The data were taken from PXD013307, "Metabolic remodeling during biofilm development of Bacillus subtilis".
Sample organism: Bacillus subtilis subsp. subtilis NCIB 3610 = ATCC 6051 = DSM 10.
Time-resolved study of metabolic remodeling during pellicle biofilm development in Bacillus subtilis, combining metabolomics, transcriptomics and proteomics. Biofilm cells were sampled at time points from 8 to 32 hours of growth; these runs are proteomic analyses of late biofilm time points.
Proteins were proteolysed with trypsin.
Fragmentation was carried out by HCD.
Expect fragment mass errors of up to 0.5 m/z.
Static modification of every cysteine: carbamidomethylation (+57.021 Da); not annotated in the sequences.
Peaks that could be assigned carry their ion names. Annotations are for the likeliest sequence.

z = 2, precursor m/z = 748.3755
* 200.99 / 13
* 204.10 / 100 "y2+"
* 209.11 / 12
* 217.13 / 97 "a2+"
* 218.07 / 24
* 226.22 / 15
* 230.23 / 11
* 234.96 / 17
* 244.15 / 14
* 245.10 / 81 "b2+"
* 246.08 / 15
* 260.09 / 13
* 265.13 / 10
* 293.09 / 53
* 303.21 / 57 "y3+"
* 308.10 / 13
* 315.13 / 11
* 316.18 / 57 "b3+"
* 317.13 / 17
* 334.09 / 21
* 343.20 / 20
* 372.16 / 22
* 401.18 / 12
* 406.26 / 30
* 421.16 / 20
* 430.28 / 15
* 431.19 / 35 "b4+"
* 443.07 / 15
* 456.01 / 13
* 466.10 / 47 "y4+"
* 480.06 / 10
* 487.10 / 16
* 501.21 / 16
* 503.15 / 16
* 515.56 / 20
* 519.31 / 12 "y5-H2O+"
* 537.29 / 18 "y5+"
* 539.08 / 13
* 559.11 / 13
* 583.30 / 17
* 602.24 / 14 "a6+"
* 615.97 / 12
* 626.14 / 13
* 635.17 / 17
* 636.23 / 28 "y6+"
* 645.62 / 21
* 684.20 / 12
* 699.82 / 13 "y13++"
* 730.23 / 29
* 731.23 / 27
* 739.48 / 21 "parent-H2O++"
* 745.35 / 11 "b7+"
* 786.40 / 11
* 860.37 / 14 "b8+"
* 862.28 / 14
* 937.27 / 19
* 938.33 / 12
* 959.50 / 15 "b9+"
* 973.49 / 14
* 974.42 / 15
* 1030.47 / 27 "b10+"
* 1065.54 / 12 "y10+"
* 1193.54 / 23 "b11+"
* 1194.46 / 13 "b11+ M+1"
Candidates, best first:
1. PFADKADDVAYVGK: 99%
PTMs: none | Chemical formula: C68H102N16O22 | Error: +0.7 ppm | Bond coverage: 10 of 13 | Taxon: Bacillus subtilis | Residues whose order the peaks leave open: K5-D7, G13-K14